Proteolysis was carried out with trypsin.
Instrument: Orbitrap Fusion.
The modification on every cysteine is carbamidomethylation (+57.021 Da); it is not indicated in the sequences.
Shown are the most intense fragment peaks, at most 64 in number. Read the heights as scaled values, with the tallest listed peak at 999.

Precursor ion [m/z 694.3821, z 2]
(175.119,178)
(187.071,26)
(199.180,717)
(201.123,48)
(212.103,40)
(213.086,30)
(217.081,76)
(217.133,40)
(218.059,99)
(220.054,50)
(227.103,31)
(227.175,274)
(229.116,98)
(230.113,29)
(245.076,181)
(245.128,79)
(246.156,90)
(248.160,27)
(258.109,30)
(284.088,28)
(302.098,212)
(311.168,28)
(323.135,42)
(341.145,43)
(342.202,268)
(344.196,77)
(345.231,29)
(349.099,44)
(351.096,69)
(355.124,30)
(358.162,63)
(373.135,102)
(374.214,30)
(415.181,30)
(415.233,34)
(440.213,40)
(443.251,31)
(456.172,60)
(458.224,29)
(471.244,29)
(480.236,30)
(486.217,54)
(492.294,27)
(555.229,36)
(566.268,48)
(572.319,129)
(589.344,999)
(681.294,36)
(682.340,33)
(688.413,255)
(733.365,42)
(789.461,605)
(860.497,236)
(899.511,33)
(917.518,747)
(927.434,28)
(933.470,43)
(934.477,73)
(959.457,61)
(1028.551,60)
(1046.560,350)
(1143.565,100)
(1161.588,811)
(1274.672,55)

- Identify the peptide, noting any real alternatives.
  LLDEGATVPFVAR
Confidence: high, 99%

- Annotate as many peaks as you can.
  y1+ = 175.119, internal EG = 187.071, a2+ = 199.180, internal TV = 201.123, internal GAT-H2O = 212.103, internal DE-CO = 217.081, internal PF-CO = 217.133, b2+ = 227.175, internal LD = 229.116, internal GAT = 230.113, internal DE = 245.076, internal PF = 245.128, y2+ = 246.156, internal EGA = 258.109, internal DEG-H2O = 284.088, internal DEG = 302.098, b3+ = 342.202, internal VPF = 344.196, internal LDE = 358.162, internal DEGA = 373.135, internal LDEG = 415.181, internal PFVA = 415.233, a4+ = 443.251, b4+ = 471.244, y4+ = 492.294, y5-NH3+ = 572.319, y5+ = 589.344, b7-H2O+ = 682.340, y6+ = 688.413, y7+ = 789.461, y8+ = 860.497, y9-H2O+ = 899.511, y9+ = 917.518, y10-H2O+ = 1028.551, y10+ = 1046.560, y11+ = 1161.588, y12+ = 1274.672